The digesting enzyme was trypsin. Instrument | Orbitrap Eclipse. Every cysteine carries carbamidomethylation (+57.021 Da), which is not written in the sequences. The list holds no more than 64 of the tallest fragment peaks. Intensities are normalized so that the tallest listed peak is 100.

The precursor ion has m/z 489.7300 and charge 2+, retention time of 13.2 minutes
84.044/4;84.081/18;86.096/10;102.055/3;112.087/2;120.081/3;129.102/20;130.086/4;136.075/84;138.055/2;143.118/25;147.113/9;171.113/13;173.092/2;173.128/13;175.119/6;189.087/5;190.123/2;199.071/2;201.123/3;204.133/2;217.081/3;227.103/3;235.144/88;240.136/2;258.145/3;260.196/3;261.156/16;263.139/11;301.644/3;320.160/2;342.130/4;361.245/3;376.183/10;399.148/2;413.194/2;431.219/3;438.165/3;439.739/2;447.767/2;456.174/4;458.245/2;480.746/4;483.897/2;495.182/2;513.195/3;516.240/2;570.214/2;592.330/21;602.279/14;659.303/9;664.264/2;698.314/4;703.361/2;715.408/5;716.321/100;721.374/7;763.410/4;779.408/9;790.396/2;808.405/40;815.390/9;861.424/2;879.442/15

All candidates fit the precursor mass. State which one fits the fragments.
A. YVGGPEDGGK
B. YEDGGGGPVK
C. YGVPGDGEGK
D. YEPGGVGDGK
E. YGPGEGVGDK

Final answer: A, YVGGPEDGGK. Matches among the b and y ions: 11 for A, 2 for B, 5 for C, 4 for D and 2 for E.

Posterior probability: 99%
Annotation:
147.113 → y1
204.133 → y2
261.156 → y3
376.183 → y4
602.279 → y6
301.644 → y6(2+)
659.303 → y7
716.321 → y8
815.390 → y9
263.139 → b2
320.160 → b3
129.102 → y1-18
130.086 → y1-17
698.314 → y8-18
235.144 → a2
227.103 → PE internal
342.130 → PED internal
399.148 → GPED internal
456.174 → PEDGG internal
84.044 → imm(E-18)
84.081 → imm(K-17)
102.055 → imm(E)
136.075 → imm(Y)